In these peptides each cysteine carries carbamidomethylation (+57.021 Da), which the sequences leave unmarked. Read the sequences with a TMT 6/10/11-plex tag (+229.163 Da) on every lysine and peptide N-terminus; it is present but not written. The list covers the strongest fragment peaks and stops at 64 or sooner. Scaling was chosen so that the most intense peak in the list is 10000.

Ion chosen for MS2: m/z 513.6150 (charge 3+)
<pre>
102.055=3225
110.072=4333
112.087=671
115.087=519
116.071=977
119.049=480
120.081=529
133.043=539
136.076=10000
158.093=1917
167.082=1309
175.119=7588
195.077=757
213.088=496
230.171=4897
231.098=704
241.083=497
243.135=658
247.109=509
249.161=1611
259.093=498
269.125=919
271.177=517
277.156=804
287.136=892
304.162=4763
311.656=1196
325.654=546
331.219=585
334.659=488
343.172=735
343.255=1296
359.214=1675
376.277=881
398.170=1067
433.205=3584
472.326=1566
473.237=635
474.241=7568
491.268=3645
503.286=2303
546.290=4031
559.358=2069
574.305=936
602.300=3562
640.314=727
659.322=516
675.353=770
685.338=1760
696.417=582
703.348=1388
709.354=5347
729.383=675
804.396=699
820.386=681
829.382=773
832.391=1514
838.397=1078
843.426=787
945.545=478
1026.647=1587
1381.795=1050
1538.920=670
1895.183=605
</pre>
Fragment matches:
- 175.119: y1 +R
- 472.326: y4 +ALL
- 559.358: y5 +S
- 696.417: y6 +H
- 343.255: b1 +I
- 503.286: b2 +C
- 729.383: b4 +PE
- 843.426: b5 +N
- 158.093: y1-NH3
- 271.177: y2-NH3
- 102.055: imm(E)
- 110.072: imm(H)
- 112.087: imm(R-NH3)
- 133.043: imm(C(cam))
- 230.171: whole tag
Best candidate: ICPENHSALLR
Assignment confidence: very high, 99%
Mods: only the fixed ones
Elemental formula: C63[13C]4H112N19[15N]O19S
Mass error: -0.4 ppm
Intensity explained: 30%
Bonds covered: 7 of 10
Protein: Retinoblastoma-like protein 2 (RBL2, Q08999)
Protein positions: 1117-1127
Neutral mass: 1537.823 Da
Residues the ladder does not order: P3-E4, A8-L10

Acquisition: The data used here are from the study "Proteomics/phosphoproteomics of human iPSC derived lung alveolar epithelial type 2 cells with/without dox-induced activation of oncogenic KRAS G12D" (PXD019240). Source organism: Homo sapiens. Sample details: strain: iPSC line with NKX2-1 GFP and SFTPC tdTomato reporters; material: iPSC-derived alveolar epithelial type 2 cells; genotype: doxycycline-inducible KRAS G12D in AAVS1; extract: whole proteome; tmt mix: doxycycline vs vehicle. The digest was prepared with trypsin. MS used: Q Exactive HF-X. These are deconvoluted peaks, so an ion of higher charge, the precursor included, can appear at its 1+ m/z.